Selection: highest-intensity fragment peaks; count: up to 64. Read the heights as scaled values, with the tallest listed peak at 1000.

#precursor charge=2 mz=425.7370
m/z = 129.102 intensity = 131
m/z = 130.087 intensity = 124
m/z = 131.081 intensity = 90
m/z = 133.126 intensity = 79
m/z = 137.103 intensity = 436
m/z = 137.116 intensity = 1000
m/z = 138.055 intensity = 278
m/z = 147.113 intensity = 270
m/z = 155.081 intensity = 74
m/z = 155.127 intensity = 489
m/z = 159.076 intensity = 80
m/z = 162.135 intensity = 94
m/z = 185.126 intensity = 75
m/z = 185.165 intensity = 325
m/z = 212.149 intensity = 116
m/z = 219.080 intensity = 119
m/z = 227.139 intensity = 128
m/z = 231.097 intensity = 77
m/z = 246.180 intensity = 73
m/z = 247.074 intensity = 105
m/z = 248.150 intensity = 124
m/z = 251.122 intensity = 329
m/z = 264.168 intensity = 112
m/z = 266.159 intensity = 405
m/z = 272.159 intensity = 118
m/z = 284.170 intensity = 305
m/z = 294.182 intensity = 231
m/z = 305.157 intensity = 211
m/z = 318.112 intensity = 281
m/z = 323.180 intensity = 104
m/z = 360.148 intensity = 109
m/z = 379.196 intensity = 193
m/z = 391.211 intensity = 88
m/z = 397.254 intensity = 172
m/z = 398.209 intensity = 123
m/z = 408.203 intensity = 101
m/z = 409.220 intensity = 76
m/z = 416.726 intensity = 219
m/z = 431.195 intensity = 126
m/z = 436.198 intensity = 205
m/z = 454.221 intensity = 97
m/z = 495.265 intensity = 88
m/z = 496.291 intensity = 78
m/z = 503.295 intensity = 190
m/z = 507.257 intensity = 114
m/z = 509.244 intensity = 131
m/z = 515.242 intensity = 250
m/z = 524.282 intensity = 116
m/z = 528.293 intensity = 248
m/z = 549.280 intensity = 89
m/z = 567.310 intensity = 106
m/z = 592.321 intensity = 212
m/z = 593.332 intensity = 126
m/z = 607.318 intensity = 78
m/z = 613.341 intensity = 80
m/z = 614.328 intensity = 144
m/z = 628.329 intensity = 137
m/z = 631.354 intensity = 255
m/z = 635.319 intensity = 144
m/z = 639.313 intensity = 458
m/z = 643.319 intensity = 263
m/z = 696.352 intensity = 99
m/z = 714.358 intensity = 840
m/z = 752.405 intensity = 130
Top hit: K(+8)ADMLEK(+8)
Assignment confidence: high
Chemical formula: C23[13C]12H63N5[15N]4O12S | Protein match: Serine/threonine-protein kinase 38 (STK38, Q15208) | Taxon: Homo sapiens | Observed mass: 849.459 Da | Order not shown by the fragments: none
Fragment annotation: y1-H2O = 137.116; y1 = 155.127; y2-H2O = 266.159; y2 = 284.170; internal ADM = 318.112; b3 = 323.180; y3 = 397.254; internal ADML = 431.195; b4 = 454.221; y4 = 528.293; b5 = 567.310; y5 = 643.319; b6 = 696.352; y6 = 714.358

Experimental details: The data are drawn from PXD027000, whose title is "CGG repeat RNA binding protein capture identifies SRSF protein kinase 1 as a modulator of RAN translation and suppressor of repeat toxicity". Sample origin: Homo sapiens. Triplex SILAC HEK293T, PP7-tagged RNA baits captured with PCP-3xFLAG on M2 FLAG beads; on-bead DTT reduction and trypsin digestion; 50 cm PepMap C18 nano-LC, 180 min gradient; Orbitrap Fusion. Sample conditions: strain: HEK293T; material: cells; extract: FLAG pull-down of PP7-tagged RNA. The enzyme used for digestion was trypsin. Acquisition: HCD on Orbitrap Fusion.